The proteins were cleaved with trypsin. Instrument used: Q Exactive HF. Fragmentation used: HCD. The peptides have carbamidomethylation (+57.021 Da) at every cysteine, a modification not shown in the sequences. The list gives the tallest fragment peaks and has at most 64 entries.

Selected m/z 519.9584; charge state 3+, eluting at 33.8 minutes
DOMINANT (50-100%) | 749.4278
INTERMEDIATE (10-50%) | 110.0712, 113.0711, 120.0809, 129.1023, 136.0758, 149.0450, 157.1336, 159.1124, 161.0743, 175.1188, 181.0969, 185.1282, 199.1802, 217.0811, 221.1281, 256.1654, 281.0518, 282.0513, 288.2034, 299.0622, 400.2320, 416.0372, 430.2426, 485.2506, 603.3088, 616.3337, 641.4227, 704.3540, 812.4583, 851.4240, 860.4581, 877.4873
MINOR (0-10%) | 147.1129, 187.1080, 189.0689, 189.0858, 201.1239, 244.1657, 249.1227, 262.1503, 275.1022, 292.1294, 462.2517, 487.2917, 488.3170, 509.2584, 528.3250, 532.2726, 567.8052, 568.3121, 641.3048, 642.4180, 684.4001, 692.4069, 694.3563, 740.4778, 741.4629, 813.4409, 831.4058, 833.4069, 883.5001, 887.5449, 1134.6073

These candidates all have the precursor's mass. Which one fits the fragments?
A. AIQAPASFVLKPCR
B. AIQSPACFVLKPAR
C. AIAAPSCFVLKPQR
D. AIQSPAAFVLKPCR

The answer is C.

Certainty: firm, 99%
Peaks accounted for: 157.1336 a2; 120.0809 F immonium; 175.1188 y1; 185.1282 b2; 616.3337 y10^2; 256.1654 b3; 400.2320 y3; 887.5449 y7; 1134.6073 y9; 528.3250 y4; 740.4778 y6; 568.3121 y9^2 13C; 567.8052 y9^2
Likely also present: GMFTAEDLR (2+, m/z 520.25): 189.0689 b2; 288.2034 y2; 532.2726 y4; 603.3088 y5; 704.3540 y6; 851.4240 y7